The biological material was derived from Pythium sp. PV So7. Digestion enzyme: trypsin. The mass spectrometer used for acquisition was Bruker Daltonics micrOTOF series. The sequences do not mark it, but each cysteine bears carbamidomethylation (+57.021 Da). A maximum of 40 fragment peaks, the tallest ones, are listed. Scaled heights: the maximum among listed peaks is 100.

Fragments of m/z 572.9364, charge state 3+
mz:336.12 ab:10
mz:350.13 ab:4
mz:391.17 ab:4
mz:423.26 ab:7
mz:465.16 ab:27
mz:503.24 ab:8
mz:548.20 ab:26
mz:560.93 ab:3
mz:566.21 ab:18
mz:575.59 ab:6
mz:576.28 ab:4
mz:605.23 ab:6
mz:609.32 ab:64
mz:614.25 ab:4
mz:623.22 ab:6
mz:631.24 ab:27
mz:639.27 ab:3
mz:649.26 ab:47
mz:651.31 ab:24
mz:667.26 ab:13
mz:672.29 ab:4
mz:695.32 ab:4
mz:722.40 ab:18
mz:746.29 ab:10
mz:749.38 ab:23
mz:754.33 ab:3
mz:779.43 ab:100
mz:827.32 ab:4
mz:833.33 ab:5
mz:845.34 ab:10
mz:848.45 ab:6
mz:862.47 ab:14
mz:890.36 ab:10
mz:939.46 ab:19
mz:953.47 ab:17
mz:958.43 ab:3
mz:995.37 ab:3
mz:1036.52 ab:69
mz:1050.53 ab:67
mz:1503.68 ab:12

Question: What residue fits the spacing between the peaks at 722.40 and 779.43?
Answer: The interval measures 57.03 and matches glycine (G), residue mass 57.02.

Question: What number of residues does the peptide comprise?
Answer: The peptide is 15 residues long.

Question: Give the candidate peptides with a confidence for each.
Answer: AYDETTPCGLGEYLK
Conf.: high

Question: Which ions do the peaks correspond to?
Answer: 350.13 -> b3 | 423.26 -> y3 | 609.32 -> y5 | 614.25 -> internal PCGLGE | 722.40 -> y6 | 779.43 -> y7 | 939.46 -> y8 | 995.37 -> b9 | 1036.52 -> y9

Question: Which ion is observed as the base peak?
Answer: Assignment for m/z 779.43: y7, i.e. the last 7 residues (GLGEYLK), charge 1+.

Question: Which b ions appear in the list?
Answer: b3 and b9.

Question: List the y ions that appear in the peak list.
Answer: y3, y5, y6, y7, y8 and y9.